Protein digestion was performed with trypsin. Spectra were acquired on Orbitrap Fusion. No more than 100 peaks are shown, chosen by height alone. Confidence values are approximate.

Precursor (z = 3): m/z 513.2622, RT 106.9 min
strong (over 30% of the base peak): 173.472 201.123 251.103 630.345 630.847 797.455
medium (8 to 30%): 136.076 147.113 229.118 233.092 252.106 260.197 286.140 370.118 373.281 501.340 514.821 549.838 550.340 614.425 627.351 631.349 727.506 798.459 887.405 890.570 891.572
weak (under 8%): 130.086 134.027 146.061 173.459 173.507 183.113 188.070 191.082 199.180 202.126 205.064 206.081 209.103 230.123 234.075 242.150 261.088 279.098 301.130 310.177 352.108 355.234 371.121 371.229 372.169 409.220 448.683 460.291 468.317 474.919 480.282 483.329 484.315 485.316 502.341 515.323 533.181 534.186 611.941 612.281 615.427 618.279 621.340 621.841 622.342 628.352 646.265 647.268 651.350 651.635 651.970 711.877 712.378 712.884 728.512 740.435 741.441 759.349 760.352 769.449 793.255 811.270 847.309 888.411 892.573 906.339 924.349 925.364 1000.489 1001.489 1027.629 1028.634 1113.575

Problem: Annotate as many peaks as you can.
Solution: {"251.10": "a2", "630.35": "y10(2+)", "630.85": "y10(2+)+i", "890.57": "y7", "136.08": "Imm-Y", "631.35": "y10(2+)+2i", "614.43": "y5", "549.84": "y9(2+)", "727.51": "y6", "891.57": "y7+i", "370.12": "int C(+58.01)AH", "252.11": "a2+i", "147.11": "y1", "501.34": "y4", "260.20": "y2", "373.28": "y3", "550.34": "y9(2+)+i", "533.18": "int YC(+58.01)AH", "484.32": "y4-NH3", "209.10": "int AH", "728.51": "y6+i", "711.88": "y11(2+)", "130.09": "y1-NH3", "712.38": "y11(2+)+i", "811.27": "b6", "355.23": "int LIQ", "279.10": "b2", "615.43": "y5+i", "924.35": "b7", "242.15": "int IQ", "712.88": "y11(2+)+2i", "892.57": "y7+2i", "483.33": "y4-H2O", "502.34": "y4+i", "261.09": "b2-H2O", "372.17": "int AHY", "485.32": "y4-NH3+i", "1027.63": "y8", "371.12": "int C(+58.01)AH+i", "474.92": "y11(3+)", "793.26": "b6-H2O", "534.19": "int YC(+58.01)AH+i", "1028.63": "y8+i", "468.32": "int LIQL", "906.34": "b7-H2O", "301.13": "int HY"}

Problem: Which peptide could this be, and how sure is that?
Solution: DYC(+58.01)AHYLIQLLK (high, 99%)